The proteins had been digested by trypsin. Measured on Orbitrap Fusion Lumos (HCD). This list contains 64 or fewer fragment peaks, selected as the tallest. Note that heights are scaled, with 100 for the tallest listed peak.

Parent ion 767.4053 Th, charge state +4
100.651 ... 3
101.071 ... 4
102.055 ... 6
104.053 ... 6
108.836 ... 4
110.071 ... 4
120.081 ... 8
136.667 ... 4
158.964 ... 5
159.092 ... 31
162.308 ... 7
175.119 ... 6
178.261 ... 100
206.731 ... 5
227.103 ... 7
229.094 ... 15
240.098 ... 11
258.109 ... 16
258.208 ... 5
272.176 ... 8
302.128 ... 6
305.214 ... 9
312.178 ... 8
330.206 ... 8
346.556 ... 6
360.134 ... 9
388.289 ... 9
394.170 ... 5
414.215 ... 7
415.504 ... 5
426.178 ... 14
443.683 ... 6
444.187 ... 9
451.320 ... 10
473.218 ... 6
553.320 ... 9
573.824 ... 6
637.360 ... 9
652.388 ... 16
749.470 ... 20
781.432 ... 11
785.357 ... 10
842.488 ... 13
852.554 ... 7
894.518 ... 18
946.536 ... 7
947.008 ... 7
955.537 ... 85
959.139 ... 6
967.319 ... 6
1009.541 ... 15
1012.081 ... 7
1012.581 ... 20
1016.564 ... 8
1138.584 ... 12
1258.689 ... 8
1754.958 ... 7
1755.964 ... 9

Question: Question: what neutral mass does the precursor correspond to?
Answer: (m/z − 1.00728) × 4 = 3065.592 Da.

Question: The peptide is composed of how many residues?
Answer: Its length is 22 residues.

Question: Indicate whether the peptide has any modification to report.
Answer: Yes, the peptide bears a TMTpro tag on K12.

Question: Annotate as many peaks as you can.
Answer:
101.071	imm Q
102.055	a1
104.053	imm M
110.071	imm H
159.092	imm W
175.119	y1
227.103	int. PE
229.094	int. NN
240.098	b2-H2O
258.109	b2
305.214	whole tag
312.178	y2
360.134	int. NNM
414.215	int. WLN
426.178	b3-H2O
444.187	b3
473.218	int. LNNM
553.320	y4
637.360	y13 3+
652.388	y5
781.432	y6
785.357	b6
842.488	y11 2+
894.518	y7
946.536	y13-H2O 2+
955.537	y13 2+
1009.541	y8
1012.081	y14 2+
1016.564	int. PEK[TMTpro]LED
1138.584	y9

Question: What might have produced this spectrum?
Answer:
1) EQWLNNMQIPEK[TMTpro]LEDLEVIQHR, 99%